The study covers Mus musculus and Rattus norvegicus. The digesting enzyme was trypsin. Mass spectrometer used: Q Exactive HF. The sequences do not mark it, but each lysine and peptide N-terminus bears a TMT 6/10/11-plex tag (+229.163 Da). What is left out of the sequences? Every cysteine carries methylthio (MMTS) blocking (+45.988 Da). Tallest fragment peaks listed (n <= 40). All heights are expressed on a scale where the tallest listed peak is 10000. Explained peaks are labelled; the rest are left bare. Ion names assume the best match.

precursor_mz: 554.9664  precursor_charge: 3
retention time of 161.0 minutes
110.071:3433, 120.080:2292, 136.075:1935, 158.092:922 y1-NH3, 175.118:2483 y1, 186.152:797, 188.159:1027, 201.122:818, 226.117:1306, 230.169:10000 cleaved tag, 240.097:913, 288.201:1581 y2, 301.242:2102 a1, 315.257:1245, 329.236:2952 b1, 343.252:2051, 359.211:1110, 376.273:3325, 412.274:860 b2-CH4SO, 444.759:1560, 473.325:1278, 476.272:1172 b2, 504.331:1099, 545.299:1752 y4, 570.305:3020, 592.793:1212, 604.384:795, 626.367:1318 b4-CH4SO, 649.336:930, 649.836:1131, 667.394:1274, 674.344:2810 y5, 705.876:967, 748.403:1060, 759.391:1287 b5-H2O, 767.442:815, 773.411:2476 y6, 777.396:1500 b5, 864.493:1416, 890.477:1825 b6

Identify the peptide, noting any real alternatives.
VM(+15.99)VDSLVEQEIR 99%

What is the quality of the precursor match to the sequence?
The theoretical m/z is 554.9693, which gives an error of -5.3 ppm.

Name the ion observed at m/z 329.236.
The peak at m/z 329.236 comes from b1, that is, the first residue (V), charge 1+.

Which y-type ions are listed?
y1, y2, y4, y5 and y6.

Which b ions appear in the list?
b1, b2, b5 and b6.